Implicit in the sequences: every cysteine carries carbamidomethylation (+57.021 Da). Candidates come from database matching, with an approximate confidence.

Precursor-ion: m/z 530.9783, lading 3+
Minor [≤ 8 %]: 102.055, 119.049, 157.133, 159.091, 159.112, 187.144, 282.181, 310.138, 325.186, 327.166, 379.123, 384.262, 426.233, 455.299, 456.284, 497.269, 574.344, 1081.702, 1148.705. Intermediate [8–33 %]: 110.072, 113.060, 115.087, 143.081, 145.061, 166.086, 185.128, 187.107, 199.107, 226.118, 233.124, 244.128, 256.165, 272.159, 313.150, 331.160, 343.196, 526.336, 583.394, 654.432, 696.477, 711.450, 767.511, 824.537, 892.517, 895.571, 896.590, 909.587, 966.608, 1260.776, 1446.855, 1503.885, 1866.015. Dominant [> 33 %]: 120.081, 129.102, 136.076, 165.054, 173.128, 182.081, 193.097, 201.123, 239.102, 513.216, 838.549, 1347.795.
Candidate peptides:
#1 SGVSLAALKKALAAAGY, 0.99
Modified residues: none
Chemical formula: C72H123N19O21
Share of listed intensity explained: 40%
Backbone bonds with an ion: 9 of 16
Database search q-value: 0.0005
Matched peaks: 136.076 imm(Y), 145.061 b2, 182.081 y1, 226.118 b3-18, 239.102 y2, 244.128 b3, 256.165 LAA internal, 272.159 SLA internal, 310.138 y3, 313.150 b4-18, 331.160 b4, 343.196 SLAA internal, 384.262 AALK internal, 426.233 b5-18, 497.269 b6-18, 574.344 y12^2+, 892.517 y9, 1347.795 y14, 1446.855 y15, 1503.885 y16

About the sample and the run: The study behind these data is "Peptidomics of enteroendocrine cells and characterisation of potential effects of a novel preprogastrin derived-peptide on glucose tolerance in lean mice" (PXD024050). Organism: Mus musculus. Digestion protocol: none (no protease). These spectra were measured on Q Exactive.